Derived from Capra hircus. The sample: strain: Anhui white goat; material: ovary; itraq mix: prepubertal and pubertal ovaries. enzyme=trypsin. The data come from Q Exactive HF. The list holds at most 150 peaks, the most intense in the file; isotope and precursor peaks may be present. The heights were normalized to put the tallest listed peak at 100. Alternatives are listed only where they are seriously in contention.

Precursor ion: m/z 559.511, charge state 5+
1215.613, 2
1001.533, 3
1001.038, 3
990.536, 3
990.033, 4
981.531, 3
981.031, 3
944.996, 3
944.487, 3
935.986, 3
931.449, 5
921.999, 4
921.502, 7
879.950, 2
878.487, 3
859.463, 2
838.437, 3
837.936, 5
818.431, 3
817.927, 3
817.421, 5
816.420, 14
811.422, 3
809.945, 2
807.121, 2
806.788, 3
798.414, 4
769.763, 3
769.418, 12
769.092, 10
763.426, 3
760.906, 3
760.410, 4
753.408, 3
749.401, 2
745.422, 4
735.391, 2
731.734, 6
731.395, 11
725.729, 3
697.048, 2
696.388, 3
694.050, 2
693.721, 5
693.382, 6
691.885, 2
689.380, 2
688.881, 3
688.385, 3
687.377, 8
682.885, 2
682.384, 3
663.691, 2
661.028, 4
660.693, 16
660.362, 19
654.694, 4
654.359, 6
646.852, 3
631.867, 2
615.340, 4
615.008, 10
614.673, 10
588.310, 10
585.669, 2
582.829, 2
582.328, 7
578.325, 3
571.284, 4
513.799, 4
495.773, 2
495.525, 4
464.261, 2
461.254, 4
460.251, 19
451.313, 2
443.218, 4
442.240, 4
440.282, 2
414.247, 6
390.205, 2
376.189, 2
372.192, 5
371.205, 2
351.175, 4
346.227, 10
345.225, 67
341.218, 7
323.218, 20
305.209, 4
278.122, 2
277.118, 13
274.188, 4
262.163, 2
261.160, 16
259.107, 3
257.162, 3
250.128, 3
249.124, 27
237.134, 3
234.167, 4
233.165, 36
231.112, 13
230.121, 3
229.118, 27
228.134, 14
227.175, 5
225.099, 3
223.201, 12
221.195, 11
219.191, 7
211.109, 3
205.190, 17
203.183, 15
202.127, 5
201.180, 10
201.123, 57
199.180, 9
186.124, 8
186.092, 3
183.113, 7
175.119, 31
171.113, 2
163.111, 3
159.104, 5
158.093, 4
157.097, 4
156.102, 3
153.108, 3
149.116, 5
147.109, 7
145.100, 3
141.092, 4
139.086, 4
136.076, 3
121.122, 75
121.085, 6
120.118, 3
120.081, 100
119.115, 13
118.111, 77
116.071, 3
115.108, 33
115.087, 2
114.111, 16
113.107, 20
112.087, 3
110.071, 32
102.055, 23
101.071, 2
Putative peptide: [iTRAQ8plex]-VEFLLNVHSSK[iTRAQ8plex]DEVQN[Deamidated]AVR - 0.99
Modified residues: an iTRAQ 8-plex tag on the N-terminus, an iTRAQ 8-plex tag on K11 and deamidation on N16
Monoisotopic mass: 2792.5282 Da
Explained intensity: 42%
Residues whose order the peaks leave open: V1-L4, N6-V7, H8-S10
Marked peaks: reporter 118.11; reporter 121.12; y3 345.23; reporter 115.11; immonium H 110.07; y1 175.12; immonium E 102.06; reporter 113.11; y4 460.25; reporter 114.11; y7 816.42; reporter 119.12; y3 iso1 346.23; y5 588.31; y6 687.38; internal LLN 341.22; y7 iso1 817.42; y8 931.45; internal EFL-18 372.19; y12^2 837.94; y4 iso1 461.25; y11-18^2 760.41; y1-17 158.09; y5-17 571.28; y7-18 798.41; internal NVH 351.18; y4-18 442.24; y2 274.19; y14^2 944.49; y15^2 iso1 1001.53; y2-17 257.16; y12^2 iso1 838.44; immonium R-17 112.09; y15^2 1001.04; y7 iso2 818.43; y6 iso1 688.39; y14^2 iso1 945.00; y11-18^2 iso1 760.91; y14-17^2 935.99; y9^2 682.38; reporter 120.12; immonium Q 101.07; internal LNVH 464.26; y9^2 iso1 682.89; internal EFL 390.21